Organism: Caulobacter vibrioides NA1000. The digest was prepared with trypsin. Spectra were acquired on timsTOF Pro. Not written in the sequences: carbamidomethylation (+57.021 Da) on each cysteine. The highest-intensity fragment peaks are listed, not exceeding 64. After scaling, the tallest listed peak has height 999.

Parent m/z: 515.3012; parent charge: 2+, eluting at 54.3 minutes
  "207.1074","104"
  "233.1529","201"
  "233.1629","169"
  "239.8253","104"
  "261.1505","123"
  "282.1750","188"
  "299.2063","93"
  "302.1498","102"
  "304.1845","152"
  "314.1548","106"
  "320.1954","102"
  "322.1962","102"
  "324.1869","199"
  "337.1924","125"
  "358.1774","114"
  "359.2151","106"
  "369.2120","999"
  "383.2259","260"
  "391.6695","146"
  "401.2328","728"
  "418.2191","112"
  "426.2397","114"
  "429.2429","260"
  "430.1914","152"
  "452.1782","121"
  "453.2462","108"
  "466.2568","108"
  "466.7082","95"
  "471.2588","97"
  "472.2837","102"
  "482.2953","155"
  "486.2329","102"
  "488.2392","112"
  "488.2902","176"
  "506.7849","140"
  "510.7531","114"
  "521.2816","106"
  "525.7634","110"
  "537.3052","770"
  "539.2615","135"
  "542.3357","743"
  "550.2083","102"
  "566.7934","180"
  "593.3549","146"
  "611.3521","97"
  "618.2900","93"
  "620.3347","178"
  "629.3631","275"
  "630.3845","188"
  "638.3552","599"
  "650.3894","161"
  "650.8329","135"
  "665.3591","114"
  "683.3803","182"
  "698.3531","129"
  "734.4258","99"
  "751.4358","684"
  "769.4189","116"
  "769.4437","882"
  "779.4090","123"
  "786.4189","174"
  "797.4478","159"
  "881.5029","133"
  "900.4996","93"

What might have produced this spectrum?
FLPALSPATL
Chance of being right: 99%

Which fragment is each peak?
| m/z | ion |
|---|---|
| 233.1529 | y2 |
| 304.1845 | y3 |
| 401.2328 | y4 |
| 769.4437 | y8 |
| 429.2429 | b4 |
| 542.3357 | b5 |
| 629.3631 | b6 |
| 797.4478 | b8 |
| 383.2259 | y4-H2O |
| 751.4358 | y8-H2O |
| 611.3521 | b6-H2O |
| 233.1629 | a2 |
| 506.7849 | parent-NH3^2+ |
| 369.2120 | internal-PALS |

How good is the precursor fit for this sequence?
Theoretical m/z 515.3026; mass error -2.7 ppm.